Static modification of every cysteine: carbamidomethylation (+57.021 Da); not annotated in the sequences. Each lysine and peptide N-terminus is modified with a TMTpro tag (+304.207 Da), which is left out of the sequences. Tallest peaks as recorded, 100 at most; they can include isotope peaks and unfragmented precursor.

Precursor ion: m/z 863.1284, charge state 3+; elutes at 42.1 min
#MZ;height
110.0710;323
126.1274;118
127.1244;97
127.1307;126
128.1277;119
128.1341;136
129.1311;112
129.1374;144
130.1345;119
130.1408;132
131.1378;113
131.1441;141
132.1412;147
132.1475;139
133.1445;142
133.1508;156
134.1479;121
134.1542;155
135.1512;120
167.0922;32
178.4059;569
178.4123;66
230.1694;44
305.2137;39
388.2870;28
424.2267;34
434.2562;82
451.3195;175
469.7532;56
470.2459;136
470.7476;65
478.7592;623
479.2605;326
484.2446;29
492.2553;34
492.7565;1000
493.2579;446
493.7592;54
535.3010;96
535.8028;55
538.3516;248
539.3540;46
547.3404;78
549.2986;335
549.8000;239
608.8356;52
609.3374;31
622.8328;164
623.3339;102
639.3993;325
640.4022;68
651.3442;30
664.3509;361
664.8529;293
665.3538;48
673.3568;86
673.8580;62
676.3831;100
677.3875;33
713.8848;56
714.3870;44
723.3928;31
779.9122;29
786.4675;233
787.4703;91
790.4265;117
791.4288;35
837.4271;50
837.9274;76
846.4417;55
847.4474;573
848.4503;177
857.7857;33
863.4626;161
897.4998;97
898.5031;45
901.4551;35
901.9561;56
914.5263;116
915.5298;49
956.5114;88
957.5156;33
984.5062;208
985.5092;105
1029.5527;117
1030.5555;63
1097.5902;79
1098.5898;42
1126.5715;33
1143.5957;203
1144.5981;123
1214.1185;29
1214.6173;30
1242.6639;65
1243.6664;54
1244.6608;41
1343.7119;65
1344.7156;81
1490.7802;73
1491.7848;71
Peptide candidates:
1. EIENGHIFTVNDQFTSK	confident, 99%
Formula: C103[13C]14H181N25[15N]4O36
Precursor error: +2.3 ppm
Matched intensity: 80%
Bond coverage: 16 of 16
Protein: Cullin-3 (CUL3, Q13618)
Position in protein: 652-668
Species: Homo sapiens
Neutral mass: 2586.363 Da
Residues whose order the peaks leave open: none
Peak identities: 451.3195 y(1) +K, 538.3516 y(2) +S, 639.3993 y(3) +T, 786.4675 y(4) +F, 914.5263 y(5) +Q, 1029.5527 y(6) +D, 1143.5957 y(7) +N, 1242.6639 y(8) +V, 1343.7119 y(9) +T, 1490.7802 y(10) +F, 434.2562 b(1) +E, 547.3404 b(2) +I, 676.3831 b(3) +E, 790.4265 b(4) +N, 847.4474 b(5) +G, 984.5062 b(6) +H, 492.7565 b(6)²⁺, 1097.5902 b(7) +I, 549.2986 b(7)²⁺, 622.8328 b(8)²⁺ +F, 673.3568 b(9)²⁺ +T, 779.9122 b(11)²⁺ +VN, 837.4271 b(12)²⁺ +D, 901.4551 b(13)²⁺ +Q, 897.4998 y(5)-NH3, 1126.5715 y(7)-NH3, 484.2446 b(6)-NH3²⁺, 664.3509 b(9)-H2O²⁺, 713.8848 b(10)-H2O²⁺, 956.5114 a(6), 110.0710 imm(H), 305.2137 intact tag, 126.1274 tag reporter, 127.1244 tag reporter, 127.1307 tag reporter, 128.1277 tag reporter, 128.1341 tag reporter, 129.1311 tag reporter, 129.1374 tag reporter, 130.1345 tag reporter, 130.1408 tag reporter, 131.1378 tag reporter, 131.1441 tag reporter, 132.1412 tag reporter, 132.1475 tag reporter, 133.1445 tag reporter, 133.1508 tag reporter, 134.1479 tag reporter, 134.1542 tag reporter, 135.1512 tag reporter, 493.2579 b(6)²⁺+i, 493.7592 b(6)²⁺+2i, 539.3540 y(2)+i, 549.8000 b(7)²⁺+i, 623.3339 b(8)²⁺+i, 640.4022 y(3)+i, 664.8529 b(9)-H2O²⁺+i, 665.3538 b(9)-H2O²⁺+2i, 673.8580 b(9)²⁺+i, 677.3875 b(3)+i, 714.3870 b(10)-H2O²⁺+i, 787.4703 y(4)+i, 791.4288 b(4)+i, 837.9274 b(12)²⁺+i, 848.4503 b(5)+i, 898.5031 y(5)-NH3+i, 901.9561 b(13)²⁺+i, 915.5298 y(5)+i, 957.5156 a(6)+i, 985.5092 b(6)+i, 1030.5555 y(6)+i, 1098.5898 b(7)+i, 1144.5981 y(7)+i, 1243.6664 y(8)+i, 1244.6608 y(8)+2i, 1344.7156 y(9)+i, 1491.7848 y(10)+i

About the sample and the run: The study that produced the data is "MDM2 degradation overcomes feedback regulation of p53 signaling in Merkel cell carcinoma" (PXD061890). Organism(s): Homo sapiens. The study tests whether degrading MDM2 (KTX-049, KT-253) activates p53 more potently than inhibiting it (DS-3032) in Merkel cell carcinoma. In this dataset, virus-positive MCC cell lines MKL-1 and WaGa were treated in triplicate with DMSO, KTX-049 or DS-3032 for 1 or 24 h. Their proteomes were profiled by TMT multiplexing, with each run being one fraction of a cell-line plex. enzyme=trypsin. Instrument: Orbitrap Fusion Lumos, HCD.